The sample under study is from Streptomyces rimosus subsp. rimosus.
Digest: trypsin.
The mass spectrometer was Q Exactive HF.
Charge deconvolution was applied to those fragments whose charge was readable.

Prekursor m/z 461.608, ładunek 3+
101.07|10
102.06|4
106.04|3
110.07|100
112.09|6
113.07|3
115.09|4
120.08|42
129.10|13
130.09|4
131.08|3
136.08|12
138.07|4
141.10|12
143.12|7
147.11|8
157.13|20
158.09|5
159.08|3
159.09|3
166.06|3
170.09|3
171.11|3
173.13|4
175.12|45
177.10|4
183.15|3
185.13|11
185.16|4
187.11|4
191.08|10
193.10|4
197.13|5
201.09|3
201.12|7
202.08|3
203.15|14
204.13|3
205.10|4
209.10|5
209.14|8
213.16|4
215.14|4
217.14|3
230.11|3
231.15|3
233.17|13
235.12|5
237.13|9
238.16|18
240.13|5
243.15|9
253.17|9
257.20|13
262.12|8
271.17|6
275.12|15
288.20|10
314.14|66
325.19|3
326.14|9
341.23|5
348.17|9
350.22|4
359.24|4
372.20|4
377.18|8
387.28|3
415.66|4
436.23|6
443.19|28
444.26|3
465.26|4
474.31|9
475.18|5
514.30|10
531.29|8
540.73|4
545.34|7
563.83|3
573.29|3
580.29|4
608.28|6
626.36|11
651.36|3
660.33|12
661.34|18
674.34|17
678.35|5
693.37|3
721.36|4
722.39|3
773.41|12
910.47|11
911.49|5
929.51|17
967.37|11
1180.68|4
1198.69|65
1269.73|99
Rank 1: LALRPEGTASVLR (near certain, 99%)
PTMs: none
Chemical formula: C60H107N19O18
Calculated mass: 1381.8041 Da
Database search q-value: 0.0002
Protein's organism: Streptomyces rimosus
Observed mass: 1381.802 Da
Fragment assignments: 175.12 (y1), 288.20 (y2), 387.28 (y3), 474.31 (y4), 545.34 (y5), 929.51 (y9), 465.26 (y9^2+), 1198.69 (y11), 1269.73 (y12), 185.13 (b2), 158.09 (y1-17), 271.17 (y2-17), 911.49 (y9-18), 1180.68 (y11-18), 626.36 (y12-18^2+), 157.13 (a2), 230.11 (internal GTA), 341.23 (internal ALR), 102.06 (immonium E), 112.09 (immonium R-17)